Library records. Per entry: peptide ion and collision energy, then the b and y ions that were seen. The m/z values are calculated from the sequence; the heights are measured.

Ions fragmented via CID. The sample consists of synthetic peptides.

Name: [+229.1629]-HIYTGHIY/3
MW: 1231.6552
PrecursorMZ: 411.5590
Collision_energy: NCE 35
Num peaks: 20
182.0812 24 y1
184.1182 2 b1^2+
240.6602 6 b2^2+
295.1652 17 y2
322.1919 15 b3^2+
367.2291 44 b1
372.7157 6 b4^2+
377.1819 8 y6^2+
401.2265 4 b5^2+
432.2242 2 y3
433.7240 4 y7^2+
469.7559 100 b6^2+
480.3132 26 b2
489.2456 6 y4
526.2980 21 b7^2+
590.2933 27 y5
643.3765 3 b3
744.4242 2 b4
753.3566 11 y6
801.4457 8 b5

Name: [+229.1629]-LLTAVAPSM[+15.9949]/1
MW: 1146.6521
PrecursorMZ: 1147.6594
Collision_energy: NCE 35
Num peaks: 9
343.2543 4 b1
350.1380 2 y3
421.1751 2 y4
456.3383 10 b2
557.3860 16 b3
628.4232 35 b4
727.4915 62 b5
798.5287 100 b6
982.6135 3 b8

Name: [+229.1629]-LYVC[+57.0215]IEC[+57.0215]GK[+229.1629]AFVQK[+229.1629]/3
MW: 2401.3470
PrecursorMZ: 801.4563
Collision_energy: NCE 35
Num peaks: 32
343.2543 38 b1
376.2757 33 y1
504.3343 36 y2
506.3176 53 b2
589.8867 9 y6^2+
603.4027 36 y3
605.3860 38 b3
618.3975 25 y7^2+
698.4128 60 y8^2+
750.4711 60 y4
762.9341 24 y9^2+
765.4167 33 b4
791.4303 42 b9^2+
819.4761 15 y10^2+
821.5082 40 y5
826.9489 44 b10^2+
878.5007 16 b5
899.4914 100 y11^2+
900.4831 51 b11^2+
949.0256 80 y12^2+
950.0173 42 b12^2+
1007.5433 35 b6
1014.0466 53 b13^2+
1030.5573 78 y13^2+
1167.5740 9 b7
1178.7661 2 y6
1224.5955 5 b8
1235.7876 7 y7
1395.8182 5 y8
1524.8608 5 y9
1797.9756 2 y11
1799.9589 2 b11

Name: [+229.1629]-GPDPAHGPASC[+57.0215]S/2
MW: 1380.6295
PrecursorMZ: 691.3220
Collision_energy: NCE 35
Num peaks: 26
266.0805 2 y2
287.1917 2 b1
353.1125 3 y3
384.2444 1 b2
402.7137 4 b6^2+
431.2245 5 b7^2+
479.7508 3 b8^2+
499.2714 100 b3
499.7035 21 y10^2+
515.2694 21 b9^2+
521.2025 13 y5
548.2299 1 y11^2+
558.7854 7 b10^2+
578.2239 28 y6
596.3242 4 b4
638.8007 14 b11^2+
667.3613 21 b5
715.2828 14 y7
786.3199 2 y8
804.4202 38 b6
861.4417 18 b7
883.3727 71 y9
958.4944 2 b8
1029.5315 1 b9
1095.4524 1 y11
1116.5636 1 b10

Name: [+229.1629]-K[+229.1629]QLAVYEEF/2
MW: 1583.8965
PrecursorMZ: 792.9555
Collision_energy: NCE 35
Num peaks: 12
450.3076 30 b4^2+
499.8418 45 b5^2+
581.3734 33 b6^2+
587.2347 5 y4
645.8947 75 b7^2+
710.4160 100 b8^2+
715.4867 4 b2
828.5707 5 b3
899.6078 11 b4
998.4829 17 y8
1161.7396 6 b6
1290.7822 4 b7

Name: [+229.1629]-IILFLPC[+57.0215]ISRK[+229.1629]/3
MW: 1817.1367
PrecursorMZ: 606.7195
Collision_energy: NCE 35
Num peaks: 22
343.2543 21 b1
366.7501 3 y4^2+
376.2757 13 y1
456.3383 16 b2
495.2918 18 y6^2+
532.3768 1 y2
551.8339 11 y7^2+
569.4224 22 b3
619.4089 2 y3
625.3680 23 y8^2+
681.9101 42 y9^2+
716.4908 32 b4
721.9414 11 b10^2+
732.4929 8 y4
738.4521 100 y10^2+
829.5749 27 b5
892.5236 2 y5
989.5764 22 y6
1086.6583 2 b7
1102.6604 4 y7
1249.7289 3 y8
1362.8129 1 y9

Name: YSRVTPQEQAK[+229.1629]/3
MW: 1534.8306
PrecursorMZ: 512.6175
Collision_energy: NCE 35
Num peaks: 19
288.1894 10 y3^2+
352.6899 13 b6^2+
376.2757 87 y1
407.2037 5 b3
416.7192 21 b7^2+
447.3128 88 y2
465.2663 52 y6^2+
481.2405 57 b8^2+
506.2722 9 b4
545.2698 100 b9^2+
565.3243 3 y8^2+
575.3714 31 y3
580.7884 63 b10^2+
607.3198 47 b5
643.3749 4 y9^2+
686.8909 3 y10^2+
704.3726 12 b6
832.4726 19 y5
961.4738 8 b8

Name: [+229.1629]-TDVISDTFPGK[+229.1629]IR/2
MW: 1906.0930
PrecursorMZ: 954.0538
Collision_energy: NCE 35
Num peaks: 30
331.2179 2 b1
446.2448 51 b2
473.8054 27 y6^2+
524.3292 8 y7^2+
545.3132 26 b3
625.3588 3 y9^2+
645.4609 2 y3
658.3973 28 b4
681.9008 2 y10^2+
702.4824 6 y4
731.4350 29 y11^2+
745.4293 7 b5
788.9484 5 y12^2+
799.5352 39 y5
810.4559 4 b11^2+
860.4563 88 b6
866.9979 12 b12^2+
946.6036 6 y6
961.5040 4 b7
1047.6512 100 y7
1108.5724 14 b8
1162.6782 11 y8
1205.6251 3 b9
1249.7102 39 y9
1262.6466 1 b10
1362.7943 22 y10
1461.8627 32 y11
1576.8896 8 y12
1619.9045 3 b11
1732.9885 14 b12

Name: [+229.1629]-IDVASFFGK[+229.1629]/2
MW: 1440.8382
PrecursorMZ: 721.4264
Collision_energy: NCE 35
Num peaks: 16
343.2543 15 b1
376.2757 8 y1
433.2972 23 y2
458.2812 100 b2
557.3496 31 b3
580.3656 35 y3
628.3867 34 b4
715.4188 4 b5
727.4340 12 y4
814.4661 39 y5
862.4872 14 b6
885.5032 44 y6
984.5716 67 y7
1009.5556 14 b7
1066.5770 6 b8
1099.5985 43 y8

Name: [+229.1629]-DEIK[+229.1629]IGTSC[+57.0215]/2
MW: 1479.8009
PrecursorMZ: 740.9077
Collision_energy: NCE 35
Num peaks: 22
266.0805 6 y2
345.1971 41 b1
367.1282 2 y3
424.1497 3 y4
447.7495 3 y6^2+
472.7945 76 b4^2+
474.2397 59 b2
504.2915 2 y7^2+
529.3365 78 b5^2+
537.2337 9 y5
557.8472 65 b6^2+
587.3238 32 b3
608.3711 82 b7^2+
651.8871 100 b8^2+
894.4916 51 y6
944.5817 24 b4
1007.5757 45 y7
1057.6658 14 b5
1114.6873 7 b6
1136.6183 38 y8
1215.7349 5 b7
1302.7670 3 b8